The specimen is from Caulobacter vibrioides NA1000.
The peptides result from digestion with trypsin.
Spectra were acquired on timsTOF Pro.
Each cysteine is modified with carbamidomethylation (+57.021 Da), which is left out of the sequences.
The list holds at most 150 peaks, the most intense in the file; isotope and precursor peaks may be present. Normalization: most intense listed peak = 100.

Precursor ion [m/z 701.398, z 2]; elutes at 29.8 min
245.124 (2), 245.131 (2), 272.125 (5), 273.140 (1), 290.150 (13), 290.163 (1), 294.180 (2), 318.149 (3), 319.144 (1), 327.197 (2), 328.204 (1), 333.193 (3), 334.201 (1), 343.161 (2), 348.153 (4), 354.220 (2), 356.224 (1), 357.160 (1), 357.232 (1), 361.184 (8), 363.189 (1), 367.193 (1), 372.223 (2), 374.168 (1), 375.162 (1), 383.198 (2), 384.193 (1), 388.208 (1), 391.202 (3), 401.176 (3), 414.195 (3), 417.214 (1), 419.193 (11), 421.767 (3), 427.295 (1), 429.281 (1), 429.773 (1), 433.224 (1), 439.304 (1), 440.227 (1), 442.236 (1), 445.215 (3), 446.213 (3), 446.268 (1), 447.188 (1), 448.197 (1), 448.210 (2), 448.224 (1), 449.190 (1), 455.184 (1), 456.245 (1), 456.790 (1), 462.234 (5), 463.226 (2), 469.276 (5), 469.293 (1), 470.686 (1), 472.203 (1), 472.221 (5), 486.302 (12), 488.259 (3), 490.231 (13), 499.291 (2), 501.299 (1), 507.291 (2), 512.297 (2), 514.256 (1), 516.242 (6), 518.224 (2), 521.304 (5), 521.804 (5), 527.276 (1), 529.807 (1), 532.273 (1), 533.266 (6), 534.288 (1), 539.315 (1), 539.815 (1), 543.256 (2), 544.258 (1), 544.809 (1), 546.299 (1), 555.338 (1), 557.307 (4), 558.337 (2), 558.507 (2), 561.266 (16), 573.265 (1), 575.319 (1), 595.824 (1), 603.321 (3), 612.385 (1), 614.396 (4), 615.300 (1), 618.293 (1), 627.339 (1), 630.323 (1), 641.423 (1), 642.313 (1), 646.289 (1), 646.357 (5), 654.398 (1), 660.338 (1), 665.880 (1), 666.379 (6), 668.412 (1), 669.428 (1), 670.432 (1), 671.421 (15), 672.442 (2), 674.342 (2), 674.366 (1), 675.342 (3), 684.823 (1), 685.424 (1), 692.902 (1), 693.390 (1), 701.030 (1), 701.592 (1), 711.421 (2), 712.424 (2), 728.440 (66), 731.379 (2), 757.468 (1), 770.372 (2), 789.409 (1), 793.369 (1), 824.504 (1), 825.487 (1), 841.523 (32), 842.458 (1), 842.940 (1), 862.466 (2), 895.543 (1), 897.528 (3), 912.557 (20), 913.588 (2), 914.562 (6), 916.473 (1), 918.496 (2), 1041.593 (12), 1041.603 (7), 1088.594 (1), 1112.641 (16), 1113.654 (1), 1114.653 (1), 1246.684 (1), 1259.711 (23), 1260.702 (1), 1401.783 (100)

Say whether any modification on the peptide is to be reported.
No modifications to list.

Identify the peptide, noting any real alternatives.
AAFAEALGGKPITR 0.99

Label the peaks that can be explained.
486.302 is y4, 614.396 is y5, 671.421 is y6, 728.440 is y7, 841.523 is y8, 912.557 is y9, 456.790 is y9++, 1041.603 is y10, 521.304 is y10++, 1112.641 is y11, 1259.711 is y12, 665.880 is y13++, 290.150 is b3, 361.184 is b4, 490.231 is b5, 561.266 is b6, 674.342 is b7, 731.379 is b8, 372.223 is y3-NH3, 469.276 is y4-NH3, 654.398 is y6-NH3, 711.421 is y7-NH3, 824.504 is y8-NH3, 895.543 is y9-NH3, 512.297 is y10-H2O++, 472.221 is b5-H2O, 543.256 is b6-H2O, 333.193 is a4, 462.234 is a5, 646.357 is a7, 1401.783 is parent, 272.125 is internal AEA, 348.153 is internal FAE, 419.193 is internal AFAE, 521.804 is y10++ M+1, 544.258 is b6-H2O M+1, 712.424 is y7-NH3 M+1, 1113.654 is y11 M+1